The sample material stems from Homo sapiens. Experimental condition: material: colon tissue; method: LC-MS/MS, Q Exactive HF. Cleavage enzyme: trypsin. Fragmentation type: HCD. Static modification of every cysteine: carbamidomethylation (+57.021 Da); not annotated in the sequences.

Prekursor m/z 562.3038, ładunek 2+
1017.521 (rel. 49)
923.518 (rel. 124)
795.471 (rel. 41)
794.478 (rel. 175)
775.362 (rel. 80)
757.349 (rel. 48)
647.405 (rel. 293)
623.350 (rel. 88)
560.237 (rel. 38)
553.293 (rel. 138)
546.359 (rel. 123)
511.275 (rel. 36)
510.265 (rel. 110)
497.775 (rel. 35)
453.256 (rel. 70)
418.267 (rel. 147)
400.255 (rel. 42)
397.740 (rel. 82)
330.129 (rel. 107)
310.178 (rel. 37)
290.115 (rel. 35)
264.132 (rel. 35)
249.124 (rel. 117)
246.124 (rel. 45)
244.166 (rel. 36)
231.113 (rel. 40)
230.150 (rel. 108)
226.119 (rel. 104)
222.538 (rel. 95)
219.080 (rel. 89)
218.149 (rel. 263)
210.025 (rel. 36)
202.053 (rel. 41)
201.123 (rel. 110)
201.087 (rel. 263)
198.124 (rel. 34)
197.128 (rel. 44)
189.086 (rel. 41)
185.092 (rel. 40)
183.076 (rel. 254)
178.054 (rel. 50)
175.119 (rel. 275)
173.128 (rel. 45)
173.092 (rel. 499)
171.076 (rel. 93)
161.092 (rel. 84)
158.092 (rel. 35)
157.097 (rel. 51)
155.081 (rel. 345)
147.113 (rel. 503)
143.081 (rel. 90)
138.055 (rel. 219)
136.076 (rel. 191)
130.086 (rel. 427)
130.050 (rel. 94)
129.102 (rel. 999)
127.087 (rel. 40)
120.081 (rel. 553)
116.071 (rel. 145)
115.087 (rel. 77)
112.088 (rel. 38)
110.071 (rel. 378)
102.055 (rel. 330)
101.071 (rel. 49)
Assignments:
y1 +K: 147.11
y2 +A: 218.15
y4 +SI: 418.27
y5 +K: 546.36
y6 +T: 647.41
y7 +F: 794.48
y7^2: 397.74
y8 +E: 923.52
y9^2 +A: 497.78
b2 +EA: 201.09
b3 +E: 330.13
y1-H2O: 129.10
y1-NH3: 130.09
y2-NH3: 201.12
y4-H2O: 400.26
y8-H2O^2: 453.26
b2-H2O: 183.08
b5-H2O: 560.24
b7-H2O: 775.36
a1: 102.06
a2: 173.09
precursor-H2O^2: 553.29
internal-TK: 230.15
internal-FT-H2O: 231.11
internal-FT: 249.12
imm F: 120.08
Candidates:
1. EAEFTKSIAK: very strong, 99%
Mods: none
Monoisotopic mass: 1122.5921 Da
Precursor error: +0.9 ppm
Intensity explained: 64%
Stretches of unproven order: S7-I8